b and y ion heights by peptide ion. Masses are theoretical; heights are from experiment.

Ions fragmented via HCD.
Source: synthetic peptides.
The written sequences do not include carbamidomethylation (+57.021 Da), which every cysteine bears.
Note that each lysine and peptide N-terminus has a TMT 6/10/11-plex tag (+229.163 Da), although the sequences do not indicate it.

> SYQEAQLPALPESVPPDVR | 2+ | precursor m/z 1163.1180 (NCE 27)
1742.916:6 [b14]
1588.869:2 [y15]
1517.832:3 [y14]
1389.774:5 [y13]
1330.720:20 [b10]
1276.690:37 [y12]
1217.636:7 [b9]
1179.637:3 [y11]
1108.600:3 [y10]
1049.547:62 [b7]
995.516:27 [y9]
936.462:25 [b6]
808.404:9 [b5]
769.420:7 [y7]
737.367:11 [b4]
682.388:2 [y6]
608.324:6 [b3]
583.320:46 [y5]
486.267:2 [y4]
480.266:5 [b2]
317.202:4 [b1]
274.187:100 [y2]
175.119:6 [y1]

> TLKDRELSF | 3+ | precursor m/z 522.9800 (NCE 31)
766.373:6 [y6]
701.427:13 [b8^2+]
657.911:9 [b7^2+]
651.346:67 [y5]
618.861:22 [y8^2+]
601.369:9 [b6^2+]
458.797:100 [b4^2+]
444.302:6 [b2]
366.202:6 [y3]
331.218:7 [b1]
253.118:41 [y2]
166.086:46 [y1]

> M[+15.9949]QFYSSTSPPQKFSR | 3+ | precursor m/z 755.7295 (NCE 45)
1613.849:7 [y12]
1450.785:16 [y11]
1363.753:11 [y10]
1276.721:11 [y9]
1175.673:21 [y8]
1088.641:66 [y7]
1002.519:3 [b13^2+]
991.589:44 [y6]
902.428:5 [b5]
894.536:7 [y5]
880.962:2 [y13^2+]
815.396:7 [b4]
807.428:5 [y12^2+]
766.477:9 [y4]
725.896:4 [y11^2+]
682.380:10 [y10^2+]
652.333:22 [b3]
638.864:9 [y9^2+]
588.340:100 [y8^2+]
544.824:47 [y7^2+]
505.264:29 [b2]
496.298:22 [y6^2+]
447.772:1 [y5^2+]
409.219:15 [y3]
383.742:3 [y4^2+]
377.206:15 [b1]
262.151:11 [y2]
175.119:49 [y1]

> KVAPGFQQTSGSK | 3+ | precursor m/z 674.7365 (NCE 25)
1336.706:2 [y11]
1314.793:1 [b8]
1265.669:13 [y10]
1186.735:7 [b7]
1168.616:2 [y9]
1058.676:9 [b6]
964.526:6 [y7]
911.608:2 [b5]
836.468:20 [y6]
823.967:7 [b12^2+]
780.451:7 [b11^2+]
757.534:21 [b3]
751.940:25 [b10^2+]
708.409:100 [y5]
686.497:3 [b2]
668.857:4 [y11^2+]
657.900:74 [b8^2+]
633.338:30 [y10^2+]
607.361:46 [y4]
593.871:54 [b7^2+]
587.428:2 [b1]
556.301:1 [y8^2+]
529.842:17 [b6^2+]
520.329:28 [y3]
482.767:4 [y7^2+]
463.308:8 [y2]
456.308:5 [b5^2+]
427.797:3 [b4^2+]
418.737:3 [y6^2+]
379.270:35 [b3^2+]
376.276:8 [y1]
354.708:2 [y5^2+]
343.752:5 [b2^2+]
294.218:2 [b1^2+]

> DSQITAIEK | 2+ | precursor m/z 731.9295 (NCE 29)
1118.662:51 [y8]
1087.583:50 [b8]
1031.630:14 [y7]
958.541:47 [b7]
903.571:36 [y6]
845.457:48 [b6]
790.487:100 [y5]
774.419:45 [b5]
689.440:48 [y4]
673.372:76 [b4]
618.402:39 [y3]
560.288:51 [b3]
505.318:59 [y2]
432.229:22 [b2]
376.276:81 [y1]
345.197:64 [b1]

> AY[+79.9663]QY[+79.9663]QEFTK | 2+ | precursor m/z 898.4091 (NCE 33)
1495.611:15 [y8]
1319.495:22 [b7]
1252.581:11 [y7]
1172.426:38 [b6]
1124.523:16 [y6]
1043.384:26 [b5]
915.325:21 [b4]
881.493:27 [y5]
753.434:42 [y4]
672.296:38 [b3]
624.392:59 [y3]
544.237:52 [b2]
477.323:78 [y2]
376.276:100 [y1]
301.207:95 [b1]

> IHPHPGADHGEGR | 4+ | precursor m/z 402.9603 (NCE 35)
895.402:2 [y9]
798.349:13 [y8]
741.327:7 [y7]
714.425:11 [b4]
670.290:13 [y6]
577.366:5 [b3]
555.263:43 [y5]
527.785:11 [b8^2+]
480.313:100 [b2]
470.272:2 [b7^2+]
448.204:29 [y9^2+]
434.753:3 [b6^2+]
418.204:68 [y4]
399.678:15 [y8^2+]
397.879:2 [b9^3+]
377.176:2 [y11^3+]
371.167:6 [y7^2+]
361.183:7 [y3]
357.716:13 [b4^2+]
344.825:1 [y10^3+]
343.254:58 [b1]
335.649:11 [y6^2+]
299.139:4 [y9^3+]
289.187:2 [b3^2+]
278.135:27 [y5^2+]
240.660:6 [b2^2+]
232.140:27 [y2]
175.119:7 [y1]